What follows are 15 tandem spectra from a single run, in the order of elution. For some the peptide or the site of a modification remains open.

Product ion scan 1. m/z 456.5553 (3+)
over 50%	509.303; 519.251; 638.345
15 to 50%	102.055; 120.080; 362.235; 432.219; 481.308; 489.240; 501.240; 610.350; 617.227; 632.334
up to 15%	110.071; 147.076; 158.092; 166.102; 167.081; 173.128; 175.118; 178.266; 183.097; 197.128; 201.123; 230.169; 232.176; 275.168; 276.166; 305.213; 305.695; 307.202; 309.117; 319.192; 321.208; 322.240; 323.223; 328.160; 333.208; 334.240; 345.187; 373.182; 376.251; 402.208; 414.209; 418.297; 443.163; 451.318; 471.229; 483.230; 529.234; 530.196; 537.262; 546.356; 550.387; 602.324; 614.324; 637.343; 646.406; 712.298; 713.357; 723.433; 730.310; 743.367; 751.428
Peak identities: y1 +R (175.12), y2 +T (276.17), y3 +S(ph) (443.16), y4 +S (530.20), y5 +S (617.23), y5 2+ (309.12), y6 +L (730.31), b1 +(tmtpro)-G (362.24), b2 +F (509.30), b3 +E (638.35), b4 +L (751.43), y1-NH3 (158.09), y3-H3PO4 (345.19), y4-H3PO4 (432.22), y5-H3PO4 (519.25), y6-H3PO4 (632.33), y6-H2O (712.30), a1 (334.24), a2 (481.31), a3 (610.35), a4 (723.43), internal LS-CO (173.13), internal LS (201.12), immonium E (102.06), immonium F (120.08), whole tag (305.21)
Top hit: (tmtpro)-GFELSSS(ph)TR - 0.90

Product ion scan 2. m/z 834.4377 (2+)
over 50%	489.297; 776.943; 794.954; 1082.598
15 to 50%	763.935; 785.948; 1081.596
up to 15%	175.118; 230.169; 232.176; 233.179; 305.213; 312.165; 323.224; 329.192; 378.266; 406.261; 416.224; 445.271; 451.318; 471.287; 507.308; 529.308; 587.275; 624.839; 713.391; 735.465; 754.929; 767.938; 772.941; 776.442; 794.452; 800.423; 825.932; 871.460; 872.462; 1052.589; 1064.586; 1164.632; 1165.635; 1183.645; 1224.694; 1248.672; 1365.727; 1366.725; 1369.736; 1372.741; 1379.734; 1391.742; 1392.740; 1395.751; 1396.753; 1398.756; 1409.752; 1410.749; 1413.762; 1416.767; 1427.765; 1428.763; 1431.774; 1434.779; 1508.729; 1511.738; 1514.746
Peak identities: y1 +R (175.12), y3 +PG (329.19), y4 +S (416.22), y5 +L (529.31), y7 +PS (713.39), y8 +S (800.42), y9 +A (871.46), y11 +PL (1081.60), b1 +(tmtpro)-T (406.26), b2 +T(ph) (587.28), y3-NH3 (312.17), y12-H3PO4 (1164.63), b2-H3PO4 (489.30), a1 (378.27), whole tag (305.21)
Top hit: (tmtpro)-TT(ph)PLASPSLSPGR - 0.99

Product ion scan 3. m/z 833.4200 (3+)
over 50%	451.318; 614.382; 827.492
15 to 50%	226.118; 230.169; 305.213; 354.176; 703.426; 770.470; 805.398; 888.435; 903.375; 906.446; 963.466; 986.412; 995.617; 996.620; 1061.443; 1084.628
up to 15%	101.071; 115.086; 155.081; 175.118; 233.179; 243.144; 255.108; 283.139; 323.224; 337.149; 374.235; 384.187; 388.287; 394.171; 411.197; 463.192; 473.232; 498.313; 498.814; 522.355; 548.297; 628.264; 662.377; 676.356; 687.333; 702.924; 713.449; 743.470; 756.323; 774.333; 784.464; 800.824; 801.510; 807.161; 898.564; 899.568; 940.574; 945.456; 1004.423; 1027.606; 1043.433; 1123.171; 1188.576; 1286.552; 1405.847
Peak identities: y1 +K(tmtpro) (451.32), y2 +Y (614.38), y3 +V (713.45), y4 +G (770.47), y5 +G (827.49), y6 +L (940.57), y7 +S (1027.61), y8 +G (1084.63), b4 (774.33), b5 +E (903.38), b6 +T (1004.42), b7 +G (1061.44), b9 +PQ (1286.55), b3-H3PO4 (548.30), b3-H2O (628.26), b4-H3PO4 (676.36), b4-H2O (756.32), b5-H3PO4 (805.40), b6-H3PO4 (906.45), b6-H2O (986.41), b7-H3PO4 (963.47), b7-H2O (1043.43), b9-H3PO4 (1188.58), internal GP (155.08), internal PQ (226.12), internal GPQ (283.14), internal PQQ (354.18), internal TGPQ (384.19), internal GPQQ (411.20), immonium Q (101.07), whole tag (305.21)
Top hit: (tmtpro)-S(ph)SSQETGPQQGSLGGVYK(tmtpro) - 0.60 or (tmtpro)-SS(ph)SQETGPQQGSLGGVYK(tmtpro) - 0.30 or (tmtpro)-SSS(ph)QETGPQQGSLGGVYK(tmtpro) - 0.05

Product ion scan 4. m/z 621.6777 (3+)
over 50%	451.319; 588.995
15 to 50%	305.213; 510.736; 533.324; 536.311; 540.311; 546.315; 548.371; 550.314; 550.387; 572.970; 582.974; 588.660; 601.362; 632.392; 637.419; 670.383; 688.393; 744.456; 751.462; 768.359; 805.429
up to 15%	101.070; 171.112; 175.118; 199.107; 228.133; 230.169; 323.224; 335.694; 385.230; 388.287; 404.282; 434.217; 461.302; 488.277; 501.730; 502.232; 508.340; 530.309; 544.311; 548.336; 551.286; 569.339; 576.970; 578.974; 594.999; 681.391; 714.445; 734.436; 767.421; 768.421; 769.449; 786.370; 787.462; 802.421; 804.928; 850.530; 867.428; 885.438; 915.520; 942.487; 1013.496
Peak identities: y1 +K(tmtpro) (451.32), y2 +V (550.39), y3 +S (637.42), y4 +N (751.46), y5 +V (850.53), b5 (786.37), b6 +V (885.44), b7 +Q (1013.50), y4-NH3 (734.44), b3-H3PO4 (488.28), b4-H3PO4 (601.36), b5-H3PO4 (688.39), b5-H2O (768.36), b6-H3PO4 (787.46), b6-H2O (867.43), b7-H3PO4 (915.52), immonium Q (101.07), whole tag (305.21)
Top hit: (tmtpro)-GGS(ph)ISVQVNSVK(tmtpro) - 0.98

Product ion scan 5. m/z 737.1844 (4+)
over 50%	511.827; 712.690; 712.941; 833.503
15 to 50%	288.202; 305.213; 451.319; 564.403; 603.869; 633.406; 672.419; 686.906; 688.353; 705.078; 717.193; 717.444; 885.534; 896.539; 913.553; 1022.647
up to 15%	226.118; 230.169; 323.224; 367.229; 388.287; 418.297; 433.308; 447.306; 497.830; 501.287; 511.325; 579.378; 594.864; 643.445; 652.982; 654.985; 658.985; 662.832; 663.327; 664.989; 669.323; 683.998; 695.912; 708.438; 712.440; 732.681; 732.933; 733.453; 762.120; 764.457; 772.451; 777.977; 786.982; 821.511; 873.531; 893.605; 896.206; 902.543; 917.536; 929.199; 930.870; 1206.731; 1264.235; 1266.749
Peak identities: y1 +K(tmtpro) (451.32), y2 +I (564.40), y5 +PGD (833.50), y6 2+ +K(tmtpro) (633.41), b3 +(tmtpro)-K(tmtpro)GV (893.61), b3 2+ (447.31), b4 +E (1022.65), b4 2+ (511.83), b6 +PS (1206.73), b6 2+ (603.87), b11 3+ (705.08), y1-H2O (433.31), y10-H3PO4 2+ (821.51), y12-H3PO4 2+ (913.55), b6-H2O 2+ (594.86), b8-H3PO4 2+ (686.91), precursor-H3PO4 4+ (712.69), precursor-H2O 4+ (732.68), precursor-NH3 4+ (732.93), internal PIK(tmtpro) (643.45), whole tag (305.21), precursor-H3PO4 4+ isotope (712.94)
Top hit: (tmtpro)-K(tmtpro)GVEPSPS(ph)PIK(tmtpro)PGDIK(tmtpro) - 0.95

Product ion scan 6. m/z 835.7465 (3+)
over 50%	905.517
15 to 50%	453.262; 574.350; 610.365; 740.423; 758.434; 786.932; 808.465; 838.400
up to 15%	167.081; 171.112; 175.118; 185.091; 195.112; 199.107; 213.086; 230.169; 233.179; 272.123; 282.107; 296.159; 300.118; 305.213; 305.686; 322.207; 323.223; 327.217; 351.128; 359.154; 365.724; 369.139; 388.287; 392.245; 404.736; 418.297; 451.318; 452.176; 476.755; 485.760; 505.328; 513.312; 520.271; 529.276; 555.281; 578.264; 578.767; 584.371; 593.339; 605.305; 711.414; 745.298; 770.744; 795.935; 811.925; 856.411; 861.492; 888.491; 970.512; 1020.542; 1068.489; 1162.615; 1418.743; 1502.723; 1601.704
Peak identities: y1 +R (175.12), y4 +PQL (513.31), y5 +P (610.37), y5 2+ (305.69), y6 +T (711.41), y7 +P (808.47), y7 2+ (404.74), y8 +P (905.52), y8 2+ (453.26), y9 +D (1020.54), y11 +AA (1162.62), b1 +(tmtpro)-S (392.25), b2 +L (505.33), b5 +S(ph)PS (856.41), b7 +PD (1068.49), y5-NH3 (593.34), y8-NH3 (888.49), b3-H3PO4 (574.35), b5-H3PO4 (758.43), b5-H2O (838.40), b7-H3PO4 (970.51), b13-H3PO4 (1502.72), internal PS-H2O (167.08), internal PT-CO (171.11), internal PS (185.09), internal PP (195.11), internal PT (199.11), internal PD (213.09), internal SPD-H2O (282.11), internal PPT (296.16), internal SPD (300.12), internal TAAD (359.15), whole tag (305.21)
Top hit: (tmtpro)-SLS(ph)PSPDSSTAADPPTPPQLR - 0.95

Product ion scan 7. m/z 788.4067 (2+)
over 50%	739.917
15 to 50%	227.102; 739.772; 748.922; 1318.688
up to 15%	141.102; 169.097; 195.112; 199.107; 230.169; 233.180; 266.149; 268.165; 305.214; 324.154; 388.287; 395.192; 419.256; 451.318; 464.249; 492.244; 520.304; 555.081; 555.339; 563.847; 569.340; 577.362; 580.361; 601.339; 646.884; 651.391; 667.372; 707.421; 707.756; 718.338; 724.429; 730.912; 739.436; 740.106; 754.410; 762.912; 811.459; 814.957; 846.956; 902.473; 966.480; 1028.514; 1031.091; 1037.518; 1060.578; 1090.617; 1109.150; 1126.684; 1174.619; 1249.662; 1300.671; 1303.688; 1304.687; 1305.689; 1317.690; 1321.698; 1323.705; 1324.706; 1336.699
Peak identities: y1 +K(tmtpro) (451.32), b1 +(tmtpro)-N (419.26), b2 +T (520.30), b3 +F (667.37), b4 +S (754.41), y3-H3PO4 (577.36), y4-H3PO4 (724.43), y5-H3PO4 (811.46), whole tag (305.21)
Top hit: (tmtpro)-NTFSFGS(ph)K(tmtpro) - 0.85

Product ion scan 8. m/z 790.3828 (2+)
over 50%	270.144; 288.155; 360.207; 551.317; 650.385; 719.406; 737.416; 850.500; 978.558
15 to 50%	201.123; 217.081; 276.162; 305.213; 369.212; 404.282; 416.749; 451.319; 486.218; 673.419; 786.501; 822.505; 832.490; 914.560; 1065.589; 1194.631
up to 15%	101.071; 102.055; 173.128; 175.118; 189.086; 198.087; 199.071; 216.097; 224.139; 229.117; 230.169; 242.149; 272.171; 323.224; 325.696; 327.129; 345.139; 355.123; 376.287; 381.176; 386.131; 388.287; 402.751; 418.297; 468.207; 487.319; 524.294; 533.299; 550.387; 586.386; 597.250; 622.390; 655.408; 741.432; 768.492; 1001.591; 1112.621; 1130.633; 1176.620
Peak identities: y3 +SS(ph)L (386.13), b1 +(tmtpro)-V (404.28), b2 +M(ox) (551.32), b3 +V (650.39), b4 +S (737.42), b5 +I (850.50), b6 +Q (978.56), b7 +S (1065.59), b8 +E (1194.63), y2-H3PO4 (201.12), y3-H3PO4 (288.16), b2-CH4SO (487.32), b3-CH4SO (586.39), b4-CH4SO (673.42), b4-H2O (719.41), b5-CH4SO (786.50), b5-H2O (832.49), b6-CH4SO (914.56), b7-CH4SO (1001.59), b8-CH4SO (1130.63), b8-H2O (1176.62), a1 (376.29), a3 (622.39), a5 (822.51), internal SE-CO (189.09), internal QS-H2O (198.09), internal SE-H2O (199.07), internal QS (216.10), internal SE (217.08), internal IQ (242.15), internal QSE-H2O (327.13), internal QSE (345.14), immonium Q (101.07), immonium E (102.06), whole tag (305.21)
Top hit: (tmtpro)-VM(ox)VSIQSESS(ph)L - 0.90 or (tmtpro)-VM(ox)VSIQSES(ph)SL - 0.10

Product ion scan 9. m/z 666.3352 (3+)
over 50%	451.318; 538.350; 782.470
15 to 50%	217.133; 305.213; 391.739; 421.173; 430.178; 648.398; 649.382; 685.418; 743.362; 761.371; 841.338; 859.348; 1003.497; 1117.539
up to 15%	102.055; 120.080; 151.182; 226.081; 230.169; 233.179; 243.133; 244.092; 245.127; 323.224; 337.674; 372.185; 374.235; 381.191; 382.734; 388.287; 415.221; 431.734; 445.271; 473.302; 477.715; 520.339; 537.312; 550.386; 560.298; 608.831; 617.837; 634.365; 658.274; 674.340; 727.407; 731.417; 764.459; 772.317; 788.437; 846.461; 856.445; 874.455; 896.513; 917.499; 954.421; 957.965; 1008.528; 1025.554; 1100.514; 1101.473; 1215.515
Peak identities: y1 +K(tmtpro) (451.32), y2 +S (538.35), y3 +F (685.42), y4 +P (782.47), y4 2+ (391.74), y5 +N (896.51), y6 +E (1025.55), b3 +(tmtpro)-S(ph)AD (658.27), b4 +N (772.32), b5 +S (859.35), b7 +LE (1101.47), b8 +N (1215.52), y2-H2O (520.34), y4-H2O (764.46), y4-H2O 2+ (382.73), y6-NH3 (1008.53), b2-H3PO4 (445.27), b3-H3PO4 (560.30), b4-H3PO4 (674.34), b5-H3PO4 (761.37), b5-H2O (841.34), b6-H3PO4 (874.46), b6-H2O (954.42), b7-H3PO4 (1003.50), b8-H3PO4 (1117.54), internal PF-CO (217.13), internal EN-H2O (226.08), internal LE (243.13), internal EN (244.09), internal PF (245.13), immonium E (102.06), immonium F (120.08), whole tag (305.21)
Top hit: (tmtpro)-S(ph)ADNSLENPFSK(tmtpro) - 0.98

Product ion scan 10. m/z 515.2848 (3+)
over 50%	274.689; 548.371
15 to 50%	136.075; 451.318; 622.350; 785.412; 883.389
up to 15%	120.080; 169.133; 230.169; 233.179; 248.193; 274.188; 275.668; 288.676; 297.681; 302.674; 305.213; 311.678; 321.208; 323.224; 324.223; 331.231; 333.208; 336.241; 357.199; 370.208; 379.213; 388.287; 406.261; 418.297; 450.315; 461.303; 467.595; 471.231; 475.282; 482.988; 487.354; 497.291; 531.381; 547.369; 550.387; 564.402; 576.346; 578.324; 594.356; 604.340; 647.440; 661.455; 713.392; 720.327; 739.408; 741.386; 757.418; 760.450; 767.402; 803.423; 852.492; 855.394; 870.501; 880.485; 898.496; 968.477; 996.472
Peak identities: y1 +K(tmtpro) (451.32), y2 +P (548.37), y2 2+ (274.69), y3 +L (661.46), y3 2+ (331.23), b1 +(tmtpro)-T (406.26), b3 +S(ph)F (720.33), b4 +Y (883.39), b5 +L (996.47), b2-H3PO4 (475.28), b3-H3PO4 (622.35), b4-H3PO4 (785.41), b5-H3PO4 (898.50), a4 (855.39), a5 (968.48), immonium F (120.08), immonium Y (136.08), whole tag (305.21)
Top hit: (tmtpro)-TS(ph)FYLPK(tmtpro) - 0.98

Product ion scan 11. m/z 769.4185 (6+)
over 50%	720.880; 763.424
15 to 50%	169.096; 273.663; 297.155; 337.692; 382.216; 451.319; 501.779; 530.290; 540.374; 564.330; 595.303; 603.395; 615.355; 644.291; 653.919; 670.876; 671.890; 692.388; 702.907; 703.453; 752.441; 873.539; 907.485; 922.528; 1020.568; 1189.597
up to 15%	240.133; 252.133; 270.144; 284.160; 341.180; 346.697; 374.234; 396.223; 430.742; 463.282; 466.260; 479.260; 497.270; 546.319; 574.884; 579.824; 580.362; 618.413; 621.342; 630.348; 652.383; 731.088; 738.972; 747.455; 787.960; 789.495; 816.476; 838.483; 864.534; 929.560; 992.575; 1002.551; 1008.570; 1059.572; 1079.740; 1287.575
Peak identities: y1 +K(tmtpro) (451.32), y4 +PVK(tmtpro) (1079.74), y4 2+ (540.37), y6 2+ +GS(ph) (652.38), y7 2+ +T (702.91), y8 2+ +V (752.44), y9 2+ +A (787.96), y10 2+ +T (838.48), y12 2+ +PA (922.53), y12 3+ (615.36), y14 2+ +TA (1008.57), b2 +(tmtpro)-SA (463.28), b3 +T (564.33), b4 +Q (692.39), b5 +A (763.42), b8 +PAA (1002.55), b9 +G (1059.57), y5-H3PO4 2+ (574.88), y6-H3PO4 2+ (603.40), y7-H3PO4 2+ (653.92), y8-H3PO4 2+ (703.45), y9-H3PO4 2+ (738.97), y10-H3PO4 2+ (789.50), y12-H3PO4 2+ (873.54), b3-H2O (546.32), internal AP (169.10), internal APA (240.13), internal TAP-H2O (252.13), internal TAP (270.14), internal QAP (297.16), internal TAPA (341.18), internal PAAGV (396.22), internal PAAGVT (497.27)
Top hit: (tmtpro)-SATQAPAAGVTVAAATTSTM(ox)STVTVTAPATAVTGS(ph)PVK(tmtpro)K(tmtpro) - 0.90

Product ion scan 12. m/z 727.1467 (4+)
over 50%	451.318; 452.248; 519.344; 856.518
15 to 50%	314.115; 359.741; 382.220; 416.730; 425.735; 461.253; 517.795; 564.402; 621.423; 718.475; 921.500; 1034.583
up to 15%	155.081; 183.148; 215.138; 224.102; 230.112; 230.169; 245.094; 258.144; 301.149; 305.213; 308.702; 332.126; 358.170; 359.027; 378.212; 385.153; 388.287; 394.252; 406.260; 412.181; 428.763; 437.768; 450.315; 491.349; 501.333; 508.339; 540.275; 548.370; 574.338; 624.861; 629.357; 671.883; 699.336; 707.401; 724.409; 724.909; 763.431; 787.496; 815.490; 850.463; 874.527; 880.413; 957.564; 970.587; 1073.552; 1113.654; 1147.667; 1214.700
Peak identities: y1 +K(tmtpro) (451.32), y2 +I (564.40), y3 +G (621.42), y4 +P (718.48), y4 2+ (359.74), y7 +TSS(ph) (1073.55), b1 +(tmtpro)-T (406.26), b2 +I (519.34), b4 +PM(ox) (763.43), b5 +S (850.46), b6 +A (921.50), b7 +I (1034.58), b8 +I (1147.67), y5-H3PO4 (787.50), y5-H3PO4 2+ (394.25), y6-H3PO4 (874.53), y6-H3PO4 2+ (437.77), b2-H2O (501.33), b7-CH4SO (970.59), a2 (491.35), internal PG (155.08), internal IT (215.14), internal TQ (230.11), internal PM(ox) (245.09), internal TGV (258.14), internal TQA (301.15), internal PM(ox)S-H2O (314.12), internal PM(ox)S (332.13), internal TQAG (358.17), whole tag (305.21)
Top hit: (tmtpro)-TIPM(ox)SAIITQAGATGVTSS(ph)PGIK(tmtpro) - 0.99

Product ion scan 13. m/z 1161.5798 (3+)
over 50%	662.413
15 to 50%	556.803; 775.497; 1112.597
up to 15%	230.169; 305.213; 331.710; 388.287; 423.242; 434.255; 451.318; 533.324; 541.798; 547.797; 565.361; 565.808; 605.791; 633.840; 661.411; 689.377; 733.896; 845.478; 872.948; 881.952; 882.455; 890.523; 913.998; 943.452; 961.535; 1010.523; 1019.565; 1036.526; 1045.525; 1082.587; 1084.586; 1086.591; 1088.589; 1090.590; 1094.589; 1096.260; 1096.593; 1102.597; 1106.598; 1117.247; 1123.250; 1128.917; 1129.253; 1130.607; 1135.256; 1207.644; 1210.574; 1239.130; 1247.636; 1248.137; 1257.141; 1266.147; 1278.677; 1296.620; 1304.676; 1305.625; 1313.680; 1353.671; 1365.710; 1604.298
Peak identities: y1 +K(tmtpro) (451.32), y2 +N (565.36), y3 +P (662.41), y3 2+ (331.71), y4 +I (775.50), y5 +D (890.52), y6 +E (1019.57), y7 +S (1106.60), y8 +T (1207.64), y9 +A (1278.68), y10 +S (1365.71), b1 +(tmtpro)-E (434.26), b2 +V (533.32), b5 +SS(ph)R (943.45), y7-H2O (1088.59), b4-H3PO4 (689.38), b5-H3PO4 (845.48), b5-H3PO4 2+ (423.24), b8-H3PO4 (1130.61), b8-H2O (1210.57), b8-H3PO4 2+ (565.81), b8-H2O 2+ (605.79), b14-H3PO4 2+ (881.95), b17-H3PO4 2+ (1010.52), b23-H3PO4 2+ (1305.63), precursor-H3PO4 3+ (1128.92), whole tag (305.21), b14-H3PO4 2+ isotope (882.46), precursor-H3PO4 3+ isotope (1129.25)
Top hit: (tmtpro)-EVSS(ph)RPSTPGLS(ph)VVSGISATSEDIPNK(tmtpro) - 0.25 or (tmtpro)-EVS(ph)SRPSTPGLS(ph)VVSGISATSEDIPNK(tmtpro) - 0.25 or (tmtpro)-EVSS(ph)RPST(ph)PGLSVVSGISATSEDIPNK(tmtpro) - 0.15 or (tmtpro)-EVS(ph)SRPST(ph)PGLSVVSGISATSEDIPNK(tmtpro) - 0.10

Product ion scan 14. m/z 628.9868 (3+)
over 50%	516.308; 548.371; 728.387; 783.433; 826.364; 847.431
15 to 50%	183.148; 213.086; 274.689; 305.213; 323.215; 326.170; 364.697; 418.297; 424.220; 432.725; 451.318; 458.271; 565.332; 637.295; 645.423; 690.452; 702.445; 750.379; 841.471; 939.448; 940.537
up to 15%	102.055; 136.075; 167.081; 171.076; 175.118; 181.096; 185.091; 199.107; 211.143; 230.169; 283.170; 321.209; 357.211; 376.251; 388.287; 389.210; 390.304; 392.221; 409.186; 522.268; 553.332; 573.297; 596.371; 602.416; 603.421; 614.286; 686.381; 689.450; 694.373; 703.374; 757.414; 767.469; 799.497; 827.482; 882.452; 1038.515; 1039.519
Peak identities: y1 +R (175.12), y3 +SM(ox) (409.19), y4 +L (522.27), y5 +D (637.30), y6 +L (750.38), y7 +P (847.43), y7 2+ (424.22), b1 +(tmtpro)-A (376.25), b3 +S(ph)A (614.29), b5 +PD (826.36), b6 +L (939.45), b7 +V (1038.52), y4-CH4SO (458.27), y5-CH4SO (573.30), y6-CH4SO (686.38), y7-CH4SO (783.43), y7-CH4SO 2+ (392.22), b3-H3PO4 (516.31), b5-H3PO4 (728.39), b6-H3PO4 (841.47), b7-H3PO4 (940.54), internal PDL (326.17), whole tag (305.21), b7 isotope (1039.52)
Top hit: (tmtpro)-AS(ph)APDLVPLDLSM(ox)R - 0.98

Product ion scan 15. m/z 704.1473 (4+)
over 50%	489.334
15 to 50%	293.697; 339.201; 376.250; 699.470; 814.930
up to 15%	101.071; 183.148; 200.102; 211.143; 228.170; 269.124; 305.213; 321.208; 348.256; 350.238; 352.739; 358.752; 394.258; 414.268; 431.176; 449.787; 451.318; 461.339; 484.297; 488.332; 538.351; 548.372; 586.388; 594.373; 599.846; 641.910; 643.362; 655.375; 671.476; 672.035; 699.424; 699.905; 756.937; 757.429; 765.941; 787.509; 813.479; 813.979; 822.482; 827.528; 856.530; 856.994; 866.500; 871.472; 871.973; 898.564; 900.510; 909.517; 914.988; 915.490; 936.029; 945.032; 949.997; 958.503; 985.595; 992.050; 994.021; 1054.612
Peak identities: y3 2+ +PK(tmtpro)R (352.74), y7 2+ (599.85), y8 2+ +S (643.36), y9 2+ +I (699.91), y11 2+ +DD (814.93), y12 2+ +L (871.47), y13 2+ +S (914.99), y14 2+ +S (958.50), y15 2+ +A (994.02), b1 +(tmtpro)-A (376.25), b2 +I (489.33), b3 +P (586.39), b4 +L (699.47), b5 +Q (827.53), b6 +A (898.56), b7 +S (985.60), y4-H3PO4 (787.51), y4-H3PO4 2+ (394.26), y8-H3PO4 2+ (594.37), y11-H3PO4 2+ (765.94), y12-H3PO4 2+ (822.48), y14-H3PO4 2+ (909.52), y14-NH3 2+ (950.00), y15-H3PO4 2+ (945.03), b8-H2O (1054.61), a1 (348.26), a2 (461.34), a4 (671.48), internal IP-CO (183.15), internal QA (200.10), internal IP (211.14), internal PLQ (339.20), internal SLDD (431.18), immonium Q (101.07), whole tag (305.21), y12 2+ isotope (871.97), y13 2+ isotope (915.49)
Top hit: (tmtpro)-AIPLQASSLDDISLLST(ph)PK(tmtpro)R - 0.95

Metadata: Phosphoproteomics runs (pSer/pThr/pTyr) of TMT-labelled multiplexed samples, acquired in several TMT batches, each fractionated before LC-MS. TMT-labelled peptides enriched for phosphopeptides (pS/pT/pY), fractionated, analysed by LC-MS with a 180 min gradient. Sample details: fraction: 1. Proteins were digested with trypsin. The experiment used HCD for fragmentation.